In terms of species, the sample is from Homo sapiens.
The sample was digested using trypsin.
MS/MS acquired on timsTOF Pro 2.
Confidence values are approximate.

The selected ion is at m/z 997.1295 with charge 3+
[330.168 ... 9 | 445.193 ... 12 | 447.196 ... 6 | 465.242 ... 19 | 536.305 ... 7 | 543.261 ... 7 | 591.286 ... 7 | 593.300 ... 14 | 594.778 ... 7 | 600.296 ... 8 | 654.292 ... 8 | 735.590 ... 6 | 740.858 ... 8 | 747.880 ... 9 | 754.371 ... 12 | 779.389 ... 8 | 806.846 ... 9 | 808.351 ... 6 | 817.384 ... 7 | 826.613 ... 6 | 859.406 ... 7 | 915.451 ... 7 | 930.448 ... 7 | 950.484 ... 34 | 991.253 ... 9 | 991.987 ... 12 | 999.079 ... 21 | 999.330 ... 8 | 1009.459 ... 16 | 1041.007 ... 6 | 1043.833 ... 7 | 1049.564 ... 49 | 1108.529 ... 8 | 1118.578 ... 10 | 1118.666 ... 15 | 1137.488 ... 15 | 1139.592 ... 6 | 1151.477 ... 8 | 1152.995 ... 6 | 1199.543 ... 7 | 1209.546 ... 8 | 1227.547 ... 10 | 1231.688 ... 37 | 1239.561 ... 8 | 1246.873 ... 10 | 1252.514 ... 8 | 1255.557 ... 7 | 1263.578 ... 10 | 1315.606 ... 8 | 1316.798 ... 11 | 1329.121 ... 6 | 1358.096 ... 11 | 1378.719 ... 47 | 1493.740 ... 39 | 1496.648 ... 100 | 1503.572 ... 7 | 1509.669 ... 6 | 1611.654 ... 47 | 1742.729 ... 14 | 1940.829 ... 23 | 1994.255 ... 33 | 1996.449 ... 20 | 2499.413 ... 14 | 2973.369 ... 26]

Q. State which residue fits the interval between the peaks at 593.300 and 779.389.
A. For a gap of 186.089, the match is tryptophan (W), with residue mass 186.079.

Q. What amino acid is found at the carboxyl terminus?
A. K, that is, lysine.

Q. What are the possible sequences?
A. SFIKDYPVVSIEDPFDQDDWGAW(+3.99)QK
How sure: 90%

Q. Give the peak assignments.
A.
internal SIED 445.193
internal GAW(+3.99)Q 447.196
y3+ 465.242
y5+ 593.300
b6+ 754.371
y6+ 779.389
b8+ 950.484
b9+ 1049.564
b10-H2O+ 1118.578
y9+ 1137.488
b21++ 1227.547
b11-H2O+ 1231.688
y10+ 1252.514
b23++ 1358.096
b12+ 1378.719
b13+ 1493.740
y12+ 1496.648
y13+ 1611.654
y16+ 1940.829

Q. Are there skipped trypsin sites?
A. After K4; 1 in total.